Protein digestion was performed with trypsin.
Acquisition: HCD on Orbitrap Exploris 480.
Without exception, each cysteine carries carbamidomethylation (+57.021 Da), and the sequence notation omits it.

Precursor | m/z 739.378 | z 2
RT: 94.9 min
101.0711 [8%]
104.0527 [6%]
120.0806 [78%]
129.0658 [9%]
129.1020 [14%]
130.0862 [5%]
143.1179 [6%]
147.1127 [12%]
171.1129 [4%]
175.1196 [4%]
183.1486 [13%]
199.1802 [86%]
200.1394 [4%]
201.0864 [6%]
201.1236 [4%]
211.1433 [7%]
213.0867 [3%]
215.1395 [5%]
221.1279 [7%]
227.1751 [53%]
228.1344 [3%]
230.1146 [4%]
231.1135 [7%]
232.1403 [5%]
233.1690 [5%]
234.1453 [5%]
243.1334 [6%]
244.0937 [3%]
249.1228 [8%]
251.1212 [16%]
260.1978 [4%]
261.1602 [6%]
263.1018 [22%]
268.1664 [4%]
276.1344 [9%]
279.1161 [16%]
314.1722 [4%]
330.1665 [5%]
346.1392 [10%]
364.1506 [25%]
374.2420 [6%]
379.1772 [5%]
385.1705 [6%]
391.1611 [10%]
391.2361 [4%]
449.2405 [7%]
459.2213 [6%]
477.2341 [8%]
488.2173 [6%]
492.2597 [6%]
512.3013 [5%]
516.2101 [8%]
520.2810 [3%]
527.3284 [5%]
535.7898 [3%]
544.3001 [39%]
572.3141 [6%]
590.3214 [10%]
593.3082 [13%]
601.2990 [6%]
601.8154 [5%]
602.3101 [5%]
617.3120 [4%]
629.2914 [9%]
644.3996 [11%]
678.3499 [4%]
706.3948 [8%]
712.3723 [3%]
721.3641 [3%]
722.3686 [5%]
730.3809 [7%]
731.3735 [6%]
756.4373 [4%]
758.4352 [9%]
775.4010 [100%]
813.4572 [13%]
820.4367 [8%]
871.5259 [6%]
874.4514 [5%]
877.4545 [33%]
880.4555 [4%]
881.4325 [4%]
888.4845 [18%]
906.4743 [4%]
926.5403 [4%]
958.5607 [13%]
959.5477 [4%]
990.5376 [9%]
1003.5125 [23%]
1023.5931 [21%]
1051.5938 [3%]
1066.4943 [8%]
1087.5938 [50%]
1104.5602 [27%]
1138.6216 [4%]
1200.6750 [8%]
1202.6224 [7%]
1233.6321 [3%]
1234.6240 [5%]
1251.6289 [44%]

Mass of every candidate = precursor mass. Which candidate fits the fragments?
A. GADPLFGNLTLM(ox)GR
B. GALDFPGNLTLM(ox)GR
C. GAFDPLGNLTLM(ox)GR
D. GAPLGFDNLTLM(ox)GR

C = GAFDPLGNLTLM(ox)GR.

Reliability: 99%
Fragment assignments:
m/z 175.12: y1
m/z 232.14: y2
m/z 379.18: y3
m/z 492.26: y4
m/z 593.31: y5
m/z 706.39: y6
m/z 820.44: y7
m/z 877.45: y8
m/z 990.54: y9
m/z 1087.59: y10
m/z 544.30: y10 2+
m/z 1202.62: y11
m/z 601.82: y11 2+
m/z 129.07: b2
m/z 276.13: b3
m/z 391.16: b4
m/z 488.22: b5
m/z 601.30: b6
m/z 756.44: y7-CH4SO
m/z 813.46: y8-CH4SO
m/z 926.54: y9-CH4SO
m/z 1023.59: y10-CH4SO
m/z 512.30: y10-CH4SO 2+
m/z 535.79: y10-NH3 2+
m/z 1138.62: y11-CH4SO
m/z 101.07: a2
m/z 268.17: internal PLG
m/z 104.05: immonium M
m/z 120.08: immonium F
Likely co-fragmented peptide: ILFTDIPSAEMIK, charge 2, m/z 739.40; its peaks: y1 147.11, b2 227.18, y2 260.20, b3 374.24, y3 391.24, y4 520.28, b5 590.32, y6 678.35, y7 775.40, y8 888.48, y9 1003.51, y10 1104.56, y11 1251.63